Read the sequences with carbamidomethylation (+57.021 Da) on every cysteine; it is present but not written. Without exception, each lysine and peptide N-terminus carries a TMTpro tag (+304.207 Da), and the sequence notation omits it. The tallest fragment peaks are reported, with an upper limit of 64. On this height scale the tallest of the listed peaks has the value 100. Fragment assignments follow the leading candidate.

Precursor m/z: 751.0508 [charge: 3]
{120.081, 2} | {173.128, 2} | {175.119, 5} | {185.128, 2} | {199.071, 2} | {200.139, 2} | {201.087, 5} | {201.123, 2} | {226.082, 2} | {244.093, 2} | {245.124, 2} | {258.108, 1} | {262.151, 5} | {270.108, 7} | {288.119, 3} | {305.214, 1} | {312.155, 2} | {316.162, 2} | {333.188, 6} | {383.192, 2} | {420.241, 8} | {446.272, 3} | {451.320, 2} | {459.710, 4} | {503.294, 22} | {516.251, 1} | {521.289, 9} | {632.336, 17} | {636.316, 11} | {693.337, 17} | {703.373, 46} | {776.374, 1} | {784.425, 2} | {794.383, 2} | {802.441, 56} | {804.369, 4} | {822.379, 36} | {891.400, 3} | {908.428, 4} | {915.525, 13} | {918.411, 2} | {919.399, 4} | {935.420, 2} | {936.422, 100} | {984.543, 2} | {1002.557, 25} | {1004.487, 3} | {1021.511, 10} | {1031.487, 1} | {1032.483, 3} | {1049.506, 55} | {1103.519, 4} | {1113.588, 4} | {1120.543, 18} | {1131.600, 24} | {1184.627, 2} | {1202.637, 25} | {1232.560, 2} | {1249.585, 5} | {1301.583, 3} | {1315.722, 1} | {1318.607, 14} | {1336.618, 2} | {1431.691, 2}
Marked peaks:
- 175.119: y1 +R
- 262.151: y2 +S
- 333.188: y3 +A
- 446.272: y4 +L
- 503.294: y5 +G
- 632.336: y6 +E
- 703.373: y7 +A
- 802.441: y8 +V
- 915.525: y9 +L
- 1002.557: y10 +S
- 1131.600: y11 +E
- 1202.637: y12 +A
- 1315.722: y13 +I
- 420.241: b1 +D
- 521.289: b2 +T
- 636.316: b3 +N(+0.98)
- 693.337: b4 +G
- 822.379: b5 +E
- 936.422: b6 +N
- 1049.506: b7 +I
- 1120.543: b8 +A
- 1249.585: b9 +E
- 1336.618: b10 +S
- 245.124: y2-NH3
- 316.162: y3-NH3
- 784.425: y8-H2O
- 984.543: y10-H2O
- 1113.588: y11-H2O
- 1184.627: y12-H2O
- 804.369: b5-H2O
- 918.411: b6-H2O
- 919.399: b6-NH3
- 1031.487: b7-H2O
- 1032.483: b7-NH3
- 1103.519: b8-NH3
- 1232.560: b9-NH3
- 1318.607: b10-H2O
- 1431.691: b11-H2O
- 794.383: a5
- 908.428: a6
- 1021.511: a7
- 173.128: int SL-CO
- 185.128: int IA
- 201.087: int AE
- 201.123: int SL
- 226.082: int EN-H2O
- 244.093: int EN
- 258.108: int AEG
- 270.108: int AES-H2O
- 288.119: int AES
- 305.214: intact tag
First choice: DTN(+0.98)GENIAESLVAEGLASR, 0.99
Modified residues: deamidation on N3
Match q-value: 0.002
Protein's organism: Rattus norvegicus
Order not fixed by the main ion series: none

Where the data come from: Taxon: Rattus norvegicus. Proteins were digested with trypsin. The peptides were measured on Q Exactive HF.